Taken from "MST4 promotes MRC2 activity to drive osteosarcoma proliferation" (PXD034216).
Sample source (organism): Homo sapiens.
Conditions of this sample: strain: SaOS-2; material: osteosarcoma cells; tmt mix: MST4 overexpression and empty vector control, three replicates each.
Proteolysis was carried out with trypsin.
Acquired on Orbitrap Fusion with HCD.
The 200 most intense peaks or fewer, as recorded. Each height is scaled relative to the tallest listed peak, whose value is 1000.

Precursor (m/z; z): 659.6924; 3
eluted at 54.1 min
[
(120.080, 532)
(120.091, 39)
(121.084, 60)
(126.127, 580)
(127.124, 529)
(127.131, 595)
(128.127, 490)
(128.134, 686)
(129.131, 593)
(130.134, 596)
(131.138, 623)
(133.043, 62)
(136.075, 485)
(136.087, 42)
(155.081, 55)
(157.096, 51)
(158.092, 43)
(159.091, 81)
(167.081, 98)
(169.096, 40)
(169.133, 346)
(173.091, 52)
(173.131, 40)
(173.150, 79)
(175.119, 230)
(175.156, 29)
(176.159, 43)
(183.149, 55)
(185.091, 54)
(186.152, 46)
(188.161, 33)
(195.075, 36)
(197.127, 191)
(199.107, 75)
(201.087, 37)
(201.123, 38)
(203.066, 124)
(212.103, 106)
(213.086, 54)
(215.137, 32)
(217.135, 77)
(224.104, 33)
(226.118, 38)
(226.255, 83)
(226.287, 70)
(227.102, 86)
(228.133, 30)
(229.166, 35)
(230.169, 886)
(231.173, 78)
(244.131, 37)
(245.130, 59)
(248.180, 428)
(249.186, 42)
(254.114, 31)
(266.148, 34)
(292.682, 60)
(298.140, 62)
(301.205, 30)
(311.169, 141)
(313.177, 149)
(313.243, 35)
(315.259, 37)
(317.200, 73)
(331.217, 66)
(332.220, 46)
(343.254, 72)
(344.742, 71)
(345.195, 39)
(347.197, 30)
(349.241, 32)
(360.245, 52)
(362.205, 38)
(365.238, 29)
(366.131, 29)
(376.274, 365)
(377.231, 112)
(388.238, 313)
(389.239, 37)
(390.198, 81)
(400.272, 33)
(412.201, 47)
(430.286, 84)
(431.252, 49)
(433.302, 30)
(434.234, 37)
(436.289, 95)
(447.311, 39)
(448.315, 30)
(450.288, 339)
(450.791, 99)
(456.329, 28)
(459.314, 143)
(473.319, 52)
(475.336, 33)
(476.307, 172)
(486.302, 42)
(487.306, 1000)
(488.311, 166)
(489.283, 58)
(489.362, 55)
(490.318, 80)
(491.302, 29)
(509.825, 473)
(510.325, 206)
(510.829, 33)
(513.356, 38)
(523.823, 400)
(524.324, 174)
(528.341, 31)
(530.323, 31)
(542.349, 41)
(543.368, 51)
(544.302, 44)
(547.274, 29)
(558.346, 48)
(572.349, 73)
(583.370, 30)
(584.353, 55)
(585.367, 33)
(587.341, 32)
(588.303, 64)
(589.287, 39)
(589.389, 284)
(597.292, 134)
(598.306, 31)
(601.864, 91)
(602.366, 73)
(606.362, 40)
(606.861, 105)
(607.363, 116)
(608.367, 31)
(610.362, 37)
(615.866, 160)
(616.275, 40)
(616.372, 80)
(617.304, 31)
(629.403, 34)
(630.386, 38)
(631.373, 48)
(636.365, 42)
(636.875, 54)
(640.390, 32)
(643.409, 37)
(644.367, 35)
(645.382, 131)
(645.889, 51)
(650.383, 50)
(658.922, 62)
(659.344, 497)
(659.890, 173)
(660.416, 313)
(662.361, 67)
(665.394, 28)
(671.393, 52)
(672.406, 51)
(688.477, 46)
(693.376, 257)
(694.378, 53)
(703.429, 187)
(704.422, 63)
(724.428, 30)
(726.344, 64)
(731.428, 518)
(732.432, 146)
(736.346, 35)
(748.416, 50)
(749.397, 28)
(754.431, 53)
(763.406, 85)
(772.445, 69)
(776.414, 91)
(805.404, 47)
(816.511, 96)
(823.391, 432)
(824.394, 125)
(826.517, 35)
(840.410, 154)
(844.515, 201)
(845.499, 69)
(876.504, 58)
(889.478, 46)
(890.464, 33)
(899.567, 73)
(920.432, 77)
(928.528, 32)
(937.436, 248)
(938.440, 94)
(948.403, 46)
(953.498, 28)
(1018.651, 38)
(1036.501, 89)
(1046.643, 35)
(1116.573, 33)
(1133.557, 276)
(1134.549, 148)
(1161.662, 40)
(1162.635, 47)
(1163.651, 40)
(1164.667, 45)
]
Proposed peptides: {"[+229.1629]-SAVPFLPVNPEYSATR": "very strong, 99%"}
Elemental formula: C88[13C]4H142N21[15N]O26
Monoisotopic mass: 1976.0570 Da
Precursor error: -0.8 ppm
Explained intensity: 48%
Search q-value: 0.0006
Protein match: ARF GTPase-activating protein GIT1 (GIT1, Q9Y2X7)
Order not fixed by the main ion series: A14-T15
Peak annotations:
- imm F, 120.080
- imm F 13C, 121.084
- tag reporter, 126.127
- tag reporter, 127.124
- tag reporter, 127.131
- tag reporter, 128.127
- tag reporter, 128.134
- tag reporter, 129.131
- tag reporter, 130.134
- tag reporter, 131.138
- imm Y, 136.075
- y1-NH3, 158.092
- y1, 175.119
- whole tag, 230.169
- whole tag 13C, 231.173
- int PVN, 311.169
- b1, 317.200
- y3, 347.197
- a2, 360.245
- b2, 388.238
- b2 13C, 389.239
- y7^2, 412.201
- y4, 434.234
- a3, 459.314
- b3, 487.306
- b3 13C, 488.311
- b4, 584.353
- y5, 597.292
- a5, 703.429
- y6, 726.344
- b5, 731.428
- b5 13C, 732.432
- a6, 816.511
- y7, 823.391
- y7 13C, 824.394
- b6, 844.515
- y8, 937.436
- y8 13C, 938.440
- y9, 1036.501
- y10, 1133.557